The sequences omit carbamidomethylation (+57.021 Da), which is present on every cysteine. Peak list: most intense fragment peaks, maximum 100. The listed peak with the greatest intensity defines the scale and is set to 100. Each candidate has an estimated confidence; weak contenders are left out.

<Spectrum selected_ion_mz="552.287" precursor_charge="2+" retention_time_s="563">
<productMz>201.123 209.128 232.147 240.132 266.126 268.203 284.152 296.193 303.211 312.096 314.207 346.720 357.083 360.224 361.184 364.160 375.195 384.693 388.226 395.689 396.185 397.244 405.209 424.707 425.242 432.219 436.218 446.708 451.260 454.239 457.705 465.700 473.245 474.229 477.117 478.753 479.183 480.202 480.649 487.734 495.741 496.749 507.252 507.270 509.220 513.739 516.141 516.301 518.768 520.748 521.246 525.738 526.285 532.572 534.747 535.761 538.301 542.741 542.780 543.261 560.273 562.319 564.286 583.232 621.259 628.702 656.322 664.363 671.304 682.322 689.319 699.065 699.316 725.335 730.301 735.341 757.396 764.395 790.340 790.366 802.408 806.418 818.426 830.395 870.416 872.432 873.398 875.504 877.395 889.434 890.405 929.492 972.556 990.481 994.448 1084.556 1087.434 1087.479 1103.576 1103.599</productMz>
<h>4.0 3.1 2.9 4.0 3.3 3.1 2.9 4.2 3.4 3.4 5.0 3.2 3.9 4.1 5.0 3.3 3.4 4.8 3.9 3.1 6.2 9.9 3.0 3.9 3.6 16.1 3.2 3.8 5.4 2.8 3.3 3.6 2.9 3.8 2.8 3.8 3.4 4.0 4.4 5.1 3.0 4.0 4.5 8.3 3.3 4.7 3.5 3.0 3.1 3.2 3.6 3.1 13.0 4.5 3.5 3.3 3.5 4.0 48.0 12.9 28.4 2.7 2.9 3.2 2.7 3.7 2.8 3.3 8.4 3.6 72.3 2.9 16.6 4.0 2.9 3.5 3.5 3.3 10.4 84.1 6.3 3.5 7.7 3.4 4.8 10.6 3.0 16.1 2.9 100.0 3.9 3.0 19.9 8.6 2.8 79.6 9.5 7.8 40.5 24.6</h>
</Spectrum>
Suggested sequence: LTVTEQAEGR, probability 0.99
Mods: none
Formula: C45H78N14O18
Theoretical neutral mass: 1102.5619 Da
Cleavages seen: 8 of 9
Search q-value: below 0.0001
Protein: YD repeat protein (Amuc_0735, B2UQ36)
Protein positions: 479-488
Measured neutral mass: 1102.559 Da
Order not shown by the fragments: G9-R10
Fragment ions: 889.434 y8, 790.366 y7, 689.319 y6, 560.273 y5, 432.219 y4, 526.285 b5-18, 872.432 b8, 397.244 b4-18, 990.481 y9, 671.304 y6-18, 314.207 b3, 361.184 y3, 296.193 b3-18, 201.123 int(TV), 436.218 y8-18^2+, 395.689 y7^2+, 495.741 y9^2+

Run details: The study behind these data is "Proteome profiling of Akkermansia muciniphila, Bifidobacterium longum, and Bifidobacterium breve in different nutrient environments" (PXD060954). Species of origin: Akkermansia muciniphila ATCC BAA-835. Sample details: strain: ATCC BAA-835; treatment: monoculture; medium: BHI base medium; material: cell pellet; time: 24 h. Cleavage enzyme: trypsin. Which instrument? timsTOF Pro.